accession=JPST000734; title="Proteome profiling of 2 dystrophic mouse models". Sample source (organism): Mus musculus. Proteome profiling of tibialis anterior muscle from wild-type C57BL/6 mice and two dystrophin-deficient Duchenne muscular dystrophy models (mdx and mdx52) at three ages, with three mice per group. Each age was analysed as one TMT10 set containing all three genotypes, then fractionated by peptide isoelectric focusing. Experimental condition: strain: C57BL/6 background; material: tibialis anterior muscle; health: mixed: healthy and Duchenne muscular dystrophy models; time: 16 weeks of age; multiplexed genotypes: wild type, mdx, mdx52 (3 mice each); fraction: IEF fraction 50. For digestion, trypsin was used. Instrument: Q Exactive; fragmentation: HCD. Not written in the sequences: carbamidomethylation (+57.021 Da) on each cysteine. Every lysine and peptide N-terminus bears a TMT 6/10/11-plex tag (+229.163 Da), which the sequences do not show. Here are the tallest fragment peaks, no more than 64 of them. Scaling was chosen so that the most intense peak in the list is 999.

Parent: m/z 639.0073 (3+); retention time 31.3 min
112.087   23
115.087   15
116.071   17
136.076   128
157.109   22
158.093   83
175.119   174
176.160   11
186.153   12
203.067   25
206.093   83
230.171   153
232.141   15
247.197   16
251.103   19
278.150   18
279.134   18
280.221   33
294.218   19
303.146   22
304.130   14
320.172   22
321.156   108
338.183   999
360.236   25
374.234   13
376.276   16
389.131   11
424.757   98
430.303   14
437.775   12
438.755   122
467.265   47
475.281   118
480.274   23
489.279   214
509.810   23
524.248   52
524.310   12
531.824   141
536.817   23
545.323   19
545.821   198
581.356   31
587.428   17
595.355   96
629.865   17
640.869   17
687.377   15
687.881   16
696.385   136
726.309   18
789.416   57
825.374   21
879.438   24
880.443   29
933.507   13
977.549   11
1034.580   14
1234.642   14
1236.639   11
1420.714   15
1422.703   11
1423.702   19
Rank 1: KCQ(+0.98)TLVSDADYR
How sure: 99%
PTMs: deamidation on Q3
Elemental formula: C76[13C]8H137N19[15N]2O27S
Precursor error: +4.1 ppm
Explained intensity: 74%
Protein match: Nebulin (Neb, A0A571BF58)
Stretches of unproven order: S7-D8, A9-D10
Ions assigned: Imm-R-17 (112.087) | Imm-Y (136.076) | y1-18 (157.109) | y1-17 (158.093) | y1 (175.119) | int SD (203.067) | whole tag (230.171) | b1^2+ (294.218) | y2-18 (320.172) | y2-17 (321.156) | y2 (338.183) | b2^2+ (374.234) | int SDAD (389.131) | b3^2+ (438.755) | b4-18^2+ (480.274) | b4^2+ (489.279) | y4 (524.248) | b5-18^2+ (536.817) | b5^2+ (545.821) | b1 (587.428) | b6^2+ (595.355) | b7-18^2+ (629.865) | b8-18^2+ (687.377) | b8-18^2+ M+1 (687.881) | b8^2+ (696.385) | y6 (726.309) | b10^2+ (789.416) | y7 (825.374) | b4 (977.549)